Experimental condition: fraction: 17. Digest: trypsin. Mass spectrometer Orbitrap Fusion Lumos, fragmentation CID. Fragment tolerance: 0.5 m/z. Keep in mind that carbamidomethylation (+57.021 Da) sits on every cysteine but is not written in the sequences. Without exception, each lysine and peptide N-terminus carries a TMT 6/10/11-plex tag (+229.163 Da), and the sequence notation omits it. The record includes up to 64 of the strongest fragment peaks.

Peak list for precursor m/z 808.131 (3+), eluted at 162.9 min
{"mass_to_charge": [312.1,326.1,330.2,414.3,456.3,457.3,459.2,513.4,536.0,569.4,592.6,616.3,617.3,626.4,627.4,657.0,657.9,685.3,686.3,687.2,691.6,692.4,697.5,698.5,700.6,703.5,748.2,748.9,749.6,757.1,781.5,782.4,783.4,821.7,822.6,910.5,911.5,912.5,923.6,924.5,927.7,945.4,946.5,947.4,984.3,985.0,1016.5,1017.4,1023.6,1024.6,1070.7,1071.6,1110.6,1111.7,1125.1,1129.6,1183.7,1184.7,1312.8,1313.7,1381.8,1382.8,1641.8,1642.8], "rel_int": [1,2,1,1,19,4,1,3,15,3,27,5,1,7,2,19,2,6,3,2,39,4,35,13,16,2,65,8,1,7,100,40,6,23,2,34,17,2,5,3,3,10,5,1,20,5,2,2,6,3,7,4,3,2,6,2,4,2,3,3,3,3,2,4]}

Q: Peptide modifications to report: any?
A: The answer is no.

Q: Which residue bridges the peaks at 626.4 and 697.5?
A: For a gap of 71.1, the match is alanine (A), with residue mass 71.0.

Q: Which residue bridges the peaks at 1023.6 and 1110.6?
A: The match is serine (S): gap 87.0, residue mass 87.0.

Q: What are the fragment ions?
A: 456.3 = y4; 569.4 = y5 +L; 781.5 = y7 +PD; 910.5 = y8 +E; 1023.6 = y9 +L; 1110.6 = y10 +S; 414.3 = b2 +AL; 513.4 = b3 +V; 626.4 = b4 +L; 697.5 = b5 +A; 923.6 = b7 +PE; 1070.7 = b8 +F; 536.0 = b8 2+; 1183.7 = b9 +L; 592.6 = b9 2+; 1312.8 = b10 +E; 657.0 = b10 2+; 700.6 = b11 2+ +S; 757.1 = b12 2+ +L; 1641.8 = b13 +E; 821.7 = b13 2+; 927.7 = b15 2+ +PD; 984.3 = b16 2+ +L; 1381.8 = b11-H2O; 691.6 = b11-H2O 2+; 748.2 = b12-H2O 2+; 457.3 = y4 isotope; 627.4 = b4 isotope; 698.5 = b5 isotope; 782.4 = y7 isotope; 911.5 = y8 isotope; 924.5 = b7 isotope; 1024.6 = y9 isotope; 1071.6 = b8 isotope; 1111.7 = y10 isotope; 1184.7 = b9 isotope; 1313.7 = b10 isotope; 1382.8 = b11-H2O isotope

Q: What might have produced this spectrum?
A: ALVLAPEFLESLEPDLPALR
Reliability: 99%